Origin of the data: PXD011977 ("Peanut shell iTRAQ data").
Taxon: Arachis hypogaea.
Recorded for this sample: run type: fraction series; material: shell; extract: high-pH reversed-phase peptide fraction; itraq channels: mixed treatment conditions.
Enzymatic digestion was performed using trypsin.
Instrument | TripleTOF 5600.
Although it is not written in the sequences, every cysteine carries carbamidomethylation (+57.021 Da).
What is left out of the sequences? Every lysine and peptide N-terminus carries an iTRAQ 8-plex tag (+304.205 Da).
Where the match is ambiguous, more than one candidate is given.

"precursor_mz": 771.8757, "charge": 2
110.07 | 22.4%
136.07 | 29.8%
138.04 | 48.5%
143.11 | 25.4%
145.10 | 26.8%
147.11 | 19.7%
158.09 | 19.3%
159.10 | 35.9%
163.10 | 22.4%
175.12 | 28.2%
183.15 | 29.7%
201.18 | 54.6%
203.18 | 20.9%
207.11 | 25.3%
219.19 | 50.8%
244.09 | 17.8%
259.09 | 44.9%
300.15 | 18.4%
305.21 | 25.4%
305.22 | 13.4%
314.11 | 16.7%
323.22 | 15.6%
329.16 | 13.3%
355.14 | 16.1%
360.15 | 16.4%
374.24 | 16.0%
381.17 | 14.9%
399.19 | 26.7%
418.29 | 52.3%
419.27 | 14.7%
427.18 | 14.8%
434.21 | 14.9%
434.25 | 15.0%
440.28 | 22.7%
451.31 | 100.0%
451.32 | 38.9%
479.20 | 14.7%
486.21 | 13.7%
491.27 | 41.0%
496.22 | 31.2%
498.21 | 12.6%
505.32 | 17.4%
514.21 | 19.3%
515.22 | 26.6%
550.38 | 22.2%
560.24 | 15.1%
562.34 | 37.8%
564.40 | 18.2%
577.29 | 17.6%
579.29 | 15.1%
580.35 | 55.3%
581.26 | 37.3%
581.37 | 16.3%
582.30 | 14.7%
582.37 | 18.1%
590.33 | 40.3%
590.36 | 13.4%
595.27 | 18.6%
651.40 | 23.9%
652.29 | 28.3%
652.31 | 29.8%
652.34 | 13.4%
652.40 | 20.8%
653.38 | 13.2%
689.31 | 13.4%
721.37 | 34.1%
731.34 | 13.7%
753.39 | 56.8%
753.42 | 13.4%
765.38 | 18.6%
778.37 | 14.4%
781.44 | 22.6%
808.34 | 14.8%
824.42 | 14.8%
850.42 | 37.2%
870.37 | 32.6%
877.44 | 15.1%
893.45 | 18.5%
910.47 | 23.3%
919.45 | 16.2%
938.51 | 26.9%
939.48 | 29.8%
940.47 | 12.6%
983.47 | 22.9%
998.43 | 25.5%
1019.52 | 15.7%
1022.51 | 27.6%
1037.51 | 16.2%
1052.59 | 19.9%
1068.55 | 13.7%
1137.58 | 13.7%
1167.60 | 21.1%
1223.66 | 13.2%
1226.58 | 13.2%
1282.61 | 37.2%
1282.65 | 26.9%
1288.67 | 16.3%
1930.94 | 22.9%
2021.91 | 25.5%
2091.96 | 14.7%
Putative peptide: no confident match